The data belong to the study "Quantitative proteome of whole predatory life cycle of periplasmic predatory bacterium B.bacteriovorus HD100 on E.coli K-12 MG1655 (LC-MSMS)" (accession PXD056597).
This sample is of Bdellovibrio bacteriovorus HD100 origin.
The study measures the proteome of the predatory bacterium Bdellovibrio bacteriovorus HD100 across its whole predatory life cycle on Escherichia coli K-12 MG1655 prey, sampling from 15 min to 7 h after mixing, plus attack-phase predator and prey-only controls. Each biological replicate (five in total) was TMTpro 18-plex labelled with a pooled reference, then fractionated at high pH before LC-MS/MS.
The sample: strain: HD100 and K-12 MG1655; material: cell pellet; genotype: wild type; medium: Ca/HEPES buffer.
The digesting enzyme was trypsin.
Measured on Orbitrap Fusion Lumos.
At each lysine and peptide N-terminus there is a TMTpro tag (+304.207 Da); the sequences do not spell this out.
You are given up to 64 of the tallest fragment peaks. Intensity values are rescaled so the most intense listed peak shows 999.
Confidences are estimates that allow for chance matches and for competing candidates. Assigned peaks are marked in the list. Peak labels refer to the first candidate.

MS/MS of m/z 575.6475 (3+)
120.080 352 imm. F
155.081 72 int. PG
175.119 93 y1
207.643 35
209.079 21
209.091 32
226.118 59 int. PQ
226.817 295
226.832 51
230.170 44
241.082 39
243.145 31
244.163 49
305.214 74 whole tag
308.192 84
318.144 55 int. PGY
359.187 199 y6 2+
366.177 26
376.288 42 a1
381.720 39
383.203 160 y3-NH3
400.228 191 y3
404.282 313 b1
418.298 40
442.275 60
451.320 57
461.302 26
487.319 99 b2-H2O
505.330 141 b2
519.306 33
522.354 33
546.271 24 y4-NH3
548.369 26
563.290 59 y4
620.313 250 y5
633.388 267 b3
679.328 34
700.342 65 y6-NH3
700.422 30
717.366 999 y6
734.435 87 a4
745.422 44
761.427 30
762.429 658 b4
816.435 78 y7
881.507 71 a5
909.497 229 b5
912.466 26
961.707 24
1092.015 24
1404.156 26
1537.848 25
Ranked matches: {"VTQEFVPGYPQR": "almost certain, 99%"}
Modified residues: only the fixed ones
Elemental formula: C73[13C]7H122N18[15N]2O22
Error: -0.7 ppm
Share of listed intensity explained: 78%
Bonds covered: 10 of 11
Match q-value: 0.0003
Source protein: Uncharacterized protein (Bd2429, Q6MKG4)
Protein's organism: Bdellovibrio bacteriovorus
Observed mass: 1723.921 Da
Stretches of unproven order: P10-Q11